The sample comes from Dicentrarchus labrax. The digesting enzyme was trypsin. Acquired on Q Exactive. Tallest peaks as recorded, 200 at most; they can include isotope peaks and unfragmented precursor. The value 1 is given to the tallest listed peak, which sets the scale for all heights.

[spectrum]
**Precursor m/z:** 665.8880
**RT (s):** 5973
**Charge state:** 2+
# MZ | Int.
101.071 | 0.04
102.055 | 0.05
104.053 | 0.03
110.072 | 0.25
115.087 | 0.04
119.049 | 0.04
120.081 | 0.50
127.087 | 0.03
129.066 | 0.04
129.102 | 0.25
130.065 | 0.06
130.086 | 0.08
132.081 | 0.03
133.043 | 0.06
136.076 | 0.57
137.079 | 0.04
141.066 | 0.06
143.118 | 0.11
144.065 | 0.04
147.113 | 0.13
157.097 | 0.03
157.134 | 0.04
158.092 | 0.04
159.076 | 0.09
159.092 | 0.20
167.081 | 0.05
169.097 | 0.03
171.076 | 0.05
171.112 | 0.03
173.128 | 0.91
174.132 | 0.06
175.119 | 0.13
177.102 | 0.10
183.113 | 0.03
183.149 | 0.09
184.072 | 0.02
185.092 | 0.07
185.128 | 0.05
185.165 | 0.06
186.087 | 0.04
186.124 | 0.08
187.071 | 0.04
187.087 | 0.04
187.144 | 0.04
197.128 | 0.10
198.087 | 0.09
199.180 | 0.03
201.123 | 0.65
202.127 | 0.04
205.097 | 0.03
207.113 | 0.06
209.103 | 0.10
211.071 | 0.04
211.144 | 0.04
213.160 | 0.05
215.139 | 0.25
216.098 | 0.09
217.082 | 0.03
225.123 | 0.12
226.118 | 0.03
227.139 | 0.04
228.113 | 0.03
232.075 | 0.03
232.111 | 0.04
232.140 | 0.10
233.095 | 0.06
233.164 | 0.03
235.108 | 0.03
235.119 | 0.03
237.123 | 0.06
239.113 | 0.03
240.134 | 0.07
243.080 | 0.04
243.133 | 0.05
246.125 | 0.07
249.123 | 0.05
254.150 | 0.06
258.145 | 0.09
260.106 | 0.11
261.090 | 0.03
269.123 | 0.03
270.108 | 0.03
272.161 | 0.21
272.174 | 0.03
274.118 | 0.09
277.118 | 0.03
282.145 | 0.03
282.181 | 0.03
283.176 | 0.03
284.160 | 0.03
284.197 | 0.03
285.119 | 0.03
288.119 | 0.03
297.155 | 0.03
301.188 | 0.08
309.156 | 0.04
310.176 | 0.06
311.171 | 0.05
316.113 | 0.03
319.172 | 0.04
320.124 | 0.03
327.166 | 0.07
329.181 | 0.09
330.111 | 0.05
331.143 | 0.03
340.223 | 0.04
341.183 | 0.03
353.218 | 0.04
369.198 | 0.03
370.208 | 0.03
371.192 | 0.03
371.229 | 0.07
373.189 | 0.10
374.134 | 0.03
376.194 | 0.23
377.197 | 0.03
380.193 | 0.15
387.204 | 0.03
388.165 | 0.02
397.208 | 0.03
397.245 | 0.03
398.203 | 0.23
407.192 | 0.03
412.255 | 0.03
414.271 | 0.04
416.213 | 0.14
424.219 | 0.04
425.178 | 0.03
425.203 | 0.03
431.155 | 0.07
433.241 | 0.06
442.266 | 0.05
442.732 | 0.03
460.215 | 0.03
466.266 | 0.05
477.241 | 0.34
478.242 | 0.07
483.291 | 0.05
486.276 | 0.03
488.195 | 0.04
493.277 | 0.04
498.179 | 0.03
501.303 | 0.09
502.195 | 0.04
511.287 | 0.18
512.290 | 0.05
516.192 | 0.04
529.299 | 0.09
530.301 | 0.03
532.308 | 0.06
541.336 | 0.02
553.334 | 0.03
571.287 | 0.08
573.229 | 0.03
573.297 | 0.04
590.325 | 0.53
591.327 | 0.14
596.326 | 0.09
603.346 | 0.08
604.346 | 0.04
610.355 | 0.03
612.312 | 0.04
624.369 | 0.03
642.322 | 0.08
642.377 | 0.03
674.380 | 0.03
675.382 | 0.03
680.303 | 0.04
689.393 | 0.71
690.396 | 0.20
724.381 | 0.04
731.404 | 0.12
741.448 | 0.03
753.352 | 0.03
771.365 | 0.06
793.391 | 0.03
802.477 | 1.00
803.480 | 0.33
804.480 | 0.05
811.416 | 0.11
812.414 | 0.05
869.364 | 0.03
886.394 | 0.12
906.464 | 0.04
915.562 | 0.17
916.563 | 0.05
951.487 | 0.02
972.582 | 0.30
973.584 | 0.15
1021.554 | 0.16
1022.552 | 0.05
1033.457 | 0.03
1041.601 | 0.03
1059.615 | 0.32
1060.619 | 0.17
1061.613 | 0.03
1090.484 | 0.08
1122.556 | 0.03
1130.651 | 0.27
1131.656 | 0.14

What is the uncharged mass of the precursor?
The value is 1329.761 Da, the product of (m/z − 1.00728) and 2.

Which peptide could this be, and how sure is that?
SLASGIIVLTGSGR [very strong, 99%]

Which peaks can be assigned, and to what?
175.119,y1
232.140,y2
319.172,y3
376.194,y4
477.241,y5
590.325,y6
689.393,y7
802.477,y8
915.562,y9
972.582,y10
1059.615,y11
1130.651,y12
201.123,b2
272.161,b3
416.213,b5
529.299,b6
642.377,b7
741.448,b8
158.092,y1-NH3
460.215,y5-NH3
573.297,y6-NH3
1041.601,y11-H2O
183.113,b2-H2O
254.150,b3-H2O
341.183,b4-H2O
398.203,b5-H2O
511.287,b6-H2O
624.369,b7-H2O
173.128,a2
501.303,a6
141.066,internal AS-H2O
143.118,internal GI-CO
157.134,internal LA-CO
159.076,internal AS
171.112,internal GI
185.128,internal LA
185.165,internal IV-CO
187.144,internal LT-CO
197.128,internal LT-H2O
198.087,internal ASG-H2O
213.160,internal IV
215.139,internal LT
216.098,internal ASG
240.134,internal SGI-H2O
258.145,internal SGI
284.197,internal GII
329.181,internal LASG
371.229,internal SGII
174.132,a2 iso1
202.127,b2 iso1
377.197,y4 iso1
478.242,y5 iso1
512.290,b6-H2O iso1
530.301,b6 iso1
591.327,y6 iso1
690.396,y7 iso1
803.480,y8 iso1
804.480,y8 iso2
916.563,y9 iso1
973.584,y10 iso1
1060.619,y11 iso1
1061.613,y11 iso2
1131.656,y12 iso1
Probable second peptide in the scan: ELGFDEAFNYK/2 at m/z 666.81, with y1 147.113, b2 243.133, y2 310.176, y3 424.219, y4 571.287, y5 642.322, y6 771.365, y7 886.394, y8 1033.457, y9 1090.484